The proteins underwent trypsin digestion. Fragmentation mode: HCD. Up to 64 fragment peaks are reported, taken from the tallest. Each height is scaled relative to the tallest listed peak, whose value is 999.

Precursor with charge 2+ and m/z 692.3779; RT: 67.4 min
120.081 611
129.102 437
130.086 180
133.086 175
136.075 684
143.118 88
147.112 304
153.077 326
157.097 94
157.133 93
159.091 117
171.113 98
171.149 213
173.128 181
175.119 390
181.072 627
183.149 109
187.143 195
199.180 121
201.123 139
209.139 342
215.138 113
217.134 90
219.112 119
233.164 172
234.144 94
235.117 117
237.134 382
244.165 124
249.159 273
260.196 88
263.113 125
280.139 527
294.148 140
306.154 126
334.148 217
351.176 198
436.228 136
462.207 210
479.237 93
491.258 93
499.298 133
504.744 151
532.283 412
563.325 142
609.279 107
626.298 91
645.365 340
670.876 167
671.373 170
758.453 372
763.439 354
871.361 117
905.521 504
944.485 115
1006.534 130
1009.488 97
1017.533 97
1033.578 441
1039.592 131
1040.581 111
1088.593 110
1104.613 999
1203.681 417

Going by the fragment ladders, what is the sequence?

Precursor neutral mass is 1382.741 Da (m/z 692.3779, charge state 2+).

Stepping through the y ions from the C-terminus, beginning from water plus a proton (19.018):
y1 175.119: +156.101 = R
y ion 532.283: +357.164 = a stretch of undetermined residues
y ion 645.365: +113.082 = L/I
y ion 758.453: +113.088 = L/I
y ion 905.521: +147.068 = F
y ion 1033.578: +128.057 = Q
y ion 1104.613: +71.035 = A
y ion 1203.681: +99.068 = V
Intact peptide (MH+) less the final y ion: 180.07 = H with the terminal +43.01

b series (read from the N-terminus; start 1.007, a proton):
b1 181.072: +180.065 = H with the terminal +43.01
b2 280.139: +99.067 = V
b3 351.176: +71.037 = A
b4 479.237: +128.061 = Q
b5 626.298: +147.061 = F

The steps fix [+43.0058]-HVAQFLL{357.164}R, where a mass stands for residues that they leave open. Each L may be isoleucine.

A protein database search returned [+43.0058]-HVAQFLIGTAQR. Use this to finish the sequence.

The gap of 357.164 is GTAQ, calculated 357.165.
Calculated mass 1382.742 Da; observed 1382.741 Da.

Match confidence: very strong
Peak annotations: 120.08: imm. F; 143.12: internal VA-CO; 153.08: a1+; 171.11: internal VA; 175.12: y1+; 181.07: b1+; 280.14: b2+; 351.18: b3+; 462.21: b4-NH3+; 479.24: b4+; 532.28: y5+; 609.28: b5-NH3+; 626.30: b5+; 645.37: y6+; 758.45: y7+; 905.52: y8+; 1033.58: y9+; 1104.61: y10+; 1203.68: y11+